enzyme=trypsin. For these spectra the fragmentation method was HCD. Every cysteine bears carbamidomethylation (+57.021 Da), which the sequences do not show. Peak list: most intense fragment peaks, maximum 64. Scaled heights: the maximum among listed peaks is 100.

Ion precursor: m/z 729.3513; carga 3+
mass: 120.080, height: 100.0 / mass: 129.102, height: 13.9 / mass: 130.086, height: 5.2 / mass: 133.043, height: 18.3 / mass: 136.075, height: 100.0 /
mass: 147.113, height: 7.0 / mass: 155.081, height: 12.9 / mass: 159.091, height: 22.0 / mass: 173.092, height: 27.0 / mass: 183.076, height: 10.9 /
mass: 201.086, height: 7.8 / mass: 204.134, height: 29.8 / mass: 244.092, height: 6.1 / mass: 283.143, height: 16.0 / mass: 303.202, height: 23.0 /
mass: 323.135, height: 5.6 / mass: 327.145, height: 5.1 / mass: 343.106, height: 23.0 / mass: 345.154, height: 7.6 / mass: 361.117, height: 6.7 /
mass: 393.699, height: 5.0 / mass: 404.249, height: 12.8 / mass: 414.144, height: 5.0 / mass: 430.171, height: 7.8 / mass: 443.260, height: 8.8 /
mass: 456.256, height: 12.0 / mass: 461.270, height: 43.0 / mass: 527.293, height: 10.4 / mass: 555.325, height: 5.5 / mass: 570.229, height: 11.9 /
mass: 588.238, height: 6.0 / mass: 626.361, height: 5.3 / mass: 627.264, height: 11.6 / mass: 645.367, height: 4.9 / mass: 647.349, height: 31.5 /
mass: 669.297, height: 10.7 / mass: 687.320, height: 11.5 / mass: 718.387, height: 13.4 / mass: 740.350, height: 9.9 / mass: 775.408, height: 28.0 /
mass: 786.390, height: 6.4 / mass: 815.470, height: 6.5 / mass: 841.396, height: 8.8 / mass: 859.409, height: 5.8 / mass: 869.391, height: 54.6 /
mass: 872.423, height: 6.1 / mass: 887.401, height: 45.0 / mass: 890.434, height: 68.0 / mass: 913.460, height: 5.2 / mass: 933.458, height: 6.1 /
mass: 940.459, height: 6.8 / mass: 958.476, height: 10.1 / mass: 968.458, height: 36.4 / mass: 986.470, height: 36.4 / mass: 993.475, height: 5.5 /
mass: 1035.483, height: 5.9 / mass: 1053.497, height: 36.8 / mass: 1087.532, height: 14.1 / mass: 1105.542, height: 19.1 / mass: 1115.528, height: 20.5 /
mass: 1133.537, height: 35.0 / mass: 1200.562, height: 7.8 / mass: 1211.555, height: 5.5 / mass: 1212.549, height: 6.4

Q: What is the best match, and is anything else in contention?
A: EACAGRLEVFYN(deam)GAWGTVGK
Posterior probability: 99%
Runners-up: none

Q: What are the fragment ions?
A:
  147.113 y1
  204.134 y2
  303.202 y3
  404.249 y4
  461.270 y5
  647.349 y6
  718.387 y7
  775.408 y8
  890.434 y9
  1053.497 y10
  1200.562 y11
  913.460 y17++
  993.475 y18++
  201.086 b2
  361.117 b3
  887.401 b8
  986.470 b9
  1133.537 b10
  129.102 y1-H2O
  130.086 y1-NH3
  443.260 y5-H2O
  872.423 y9-H2O
  1035.483 y10-H2O
  183.076 b2-H2O
  343.106 b3-H2O
  414.144 b4-H2O
  627.264 b6-H2O
  740.350 b7-H2O
  869.391 b8-H2O
  968.458 b9-H2O
  1115.528 b10-H2O
  173.092 a2
  859.409 a8
  958.476 a9
  1105.542 a10
  244.092 internal N(deam)GA
  327.145 internal WGT-H2O
  345.154 internal WGT
  430.171 internal N(deam)GAW
  456.256 internal GRLE
  120.080 immonium F
  133.043 immonium C(cam)
  136.075 immonium Y
  159.091 immonium W

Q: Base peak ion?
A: The ion immonium F gives the peak at m/z 120.080; it corresponds to the immonium ion of phenylalanine.

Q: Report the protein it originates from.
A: Scavenger receptor cysteine-rich type 1 protein M130 (CD163, Q86VB7), residues 833 to 852.

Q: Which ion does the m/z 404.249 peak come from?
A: You are looking at y4 at m/z 404.249, which corresponds to the last 4 residues (TVGK), charge 1+.

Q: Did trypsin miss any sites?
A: 1: after R6.